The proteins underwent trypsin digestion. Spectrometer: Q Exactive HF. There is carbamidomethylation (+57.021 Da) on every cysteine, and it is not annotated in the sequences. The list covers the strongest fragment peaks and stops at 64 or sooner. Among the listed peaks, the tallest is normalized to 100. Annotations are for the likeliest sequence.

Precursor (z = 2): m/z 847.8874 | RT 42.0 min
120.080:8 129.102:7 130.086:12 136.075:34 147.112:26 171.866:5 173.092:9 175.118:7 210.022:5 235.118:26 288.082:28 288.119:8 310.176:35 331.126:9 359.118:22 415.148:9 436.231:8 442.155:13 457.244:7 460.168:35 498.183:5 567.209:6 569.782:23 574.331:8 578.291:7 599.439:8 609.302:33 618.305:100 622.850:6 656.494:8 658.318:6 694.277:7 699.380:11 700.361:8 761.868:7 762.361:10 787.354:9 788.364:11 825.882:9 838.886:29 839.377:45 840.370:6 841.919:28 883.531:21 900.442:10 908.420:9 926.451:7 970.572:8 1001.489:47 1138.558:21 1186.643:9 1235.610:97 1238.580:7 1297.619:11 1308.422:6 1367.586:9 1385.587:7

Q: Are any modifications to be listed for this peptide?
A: Modifications to report: none.

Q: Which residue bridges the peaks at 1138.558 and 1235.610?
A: Spacing 97.052 -> proline (P), residue mass 97.053.

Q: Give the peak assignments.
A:
120.080 → immonium F
129.102 → y1-H2O
130.086 → y1-NH3
136.075 → immonium Y
147.112 → y1
173.092 → internal AT
235.118 → internal PH
288.082 → b3
288.119 → internal DAT
310.176 → y2
331.126 → a4
359.118 → b4
442.155 → b5-H2O
457.244 → y3
460.168 → b5
569.782 → y9^2+
578.291 → internal PHTIE
609.302 → y10-H2O^2+
618.305 → y10^2+
658.318 → y5
694.277 → b7
761.868 → y13^2+
787.354 → y6
838.886 → precursor-H2O^2+
839.377 → precursor-NH3^2+
900.442 → y7
908.420 → b9
1001.489 → y8
1138.558 → y9
1235.610 → y10
1367.586 → b13-H2O
1385.587 → b13

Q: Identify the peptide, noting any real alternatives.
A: GDDATPHTIENSFYK
Conf.: 99%